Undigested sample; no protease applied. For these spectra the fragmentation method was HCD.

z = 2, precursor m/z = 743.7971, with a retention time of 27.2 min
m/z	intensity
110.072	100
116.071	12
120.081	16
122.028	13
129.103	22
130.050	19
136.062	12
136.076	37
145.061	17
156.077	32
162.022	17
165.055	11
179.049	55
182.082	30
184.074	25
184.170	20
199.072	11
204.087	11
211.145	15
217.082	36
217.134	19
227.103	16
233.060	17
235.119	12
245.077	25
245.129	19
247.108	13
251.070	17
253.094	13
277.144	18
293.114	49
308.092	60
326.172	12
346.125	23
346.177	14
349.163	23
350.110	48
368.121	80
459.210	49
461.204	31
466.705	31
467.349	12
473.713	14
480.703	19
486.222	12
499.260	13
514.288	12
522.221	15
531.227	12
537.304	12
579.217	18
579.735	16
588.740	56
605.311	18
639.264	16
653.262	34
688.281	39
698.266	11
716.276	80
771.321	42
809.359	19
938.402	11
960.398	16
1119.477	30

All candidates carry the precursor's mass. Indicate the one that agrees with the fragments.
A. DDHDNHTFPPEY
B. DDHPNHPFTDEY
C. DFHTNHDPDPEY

Candidate B.

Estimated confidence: very strong, 99%
Identified fragments: 110.07 = imm(H), 368.12 = b_3, 716.28 = b_6, 588.74 = b_10^2, 293.11 = y_2-H2O, 350.11 = b_3-H2O, 771.32 = y_6, 688.28 = a_6, 136.08 = imm(Y), 217.08 = int TD, 653.26 = b_11^2, 461.20 = int PFTD, 1119.48 = y_9, 182.08 = y_1, 245.08 = int DE, 349.16 = int HPN, 346.13 = int TDE, 480.70 = b_8^2, 245.13 = int PF, 217.13 = int PF-CO, 579.22 = b_5, 579.74 = b_10-H2O^2, 120.08 = imm(F), 960.40 = b_8, 522.22 = b_9-H2O^2, 346.18 = int PFT, 253.09 = int DH, 235.12 = int HP, 486.22 = int HPNH, 531.23 = b_9^2, 199.07 = int TD-H2O, 698.27 = b_6-H2O